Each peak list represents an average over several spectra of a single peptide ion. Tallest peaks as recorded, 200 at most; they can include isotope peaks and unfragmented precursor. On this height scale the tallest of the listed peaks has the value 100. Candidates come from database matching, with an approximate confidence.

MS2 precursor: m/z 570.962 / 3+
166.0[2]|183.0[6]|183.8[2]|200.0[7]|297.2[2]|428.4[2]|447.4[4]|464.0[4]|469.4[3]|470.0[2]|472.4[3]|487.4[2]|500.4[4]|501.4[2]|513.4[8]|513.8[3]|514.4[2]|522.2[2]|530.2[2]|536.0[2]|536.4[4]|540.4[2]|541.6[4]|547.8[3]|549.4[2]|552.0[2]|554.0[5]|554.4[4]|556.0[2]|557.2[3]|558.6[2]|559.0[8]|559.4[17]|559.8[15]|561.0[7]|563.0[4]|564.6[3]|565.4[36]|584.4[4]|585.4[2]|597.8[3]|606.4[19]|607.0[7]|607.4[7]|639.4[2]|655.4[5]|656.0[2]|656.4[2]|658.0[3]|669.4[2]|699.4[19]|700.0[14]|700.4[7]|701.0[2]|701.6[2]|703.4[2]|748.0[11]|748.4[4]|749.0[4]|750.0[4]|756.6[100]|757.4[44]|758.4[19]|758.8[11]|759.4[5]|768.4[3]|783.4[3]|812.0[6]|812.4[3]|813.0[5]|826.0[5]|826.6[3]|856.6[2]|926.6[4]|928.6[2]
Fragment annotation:
447.4,y4+
584.4,y5+ +H
655.4,y6+ +A
926.6,y9+ +ASI
513.4,y10++ +V
606.4,y11++ +W
699.4,y12++ +W
756.6,y13++ +N
200.0,b2+ +AQ
565.4,prec-H2O+++
585.4,y5+ isotope
Candidate: AQNWWVASIAHSVNK [very high]
Mods: none | Formula: C78H115N23O21 | Cleavages seen: 8 of 14 | Residues the ladder does not order: A1-Q2, A7-I9, S12-K15

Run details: In terms of species, the sample is from Danio rerio. Ions fragmented via CID. Fragment m/z values are accurate only to about 0.5.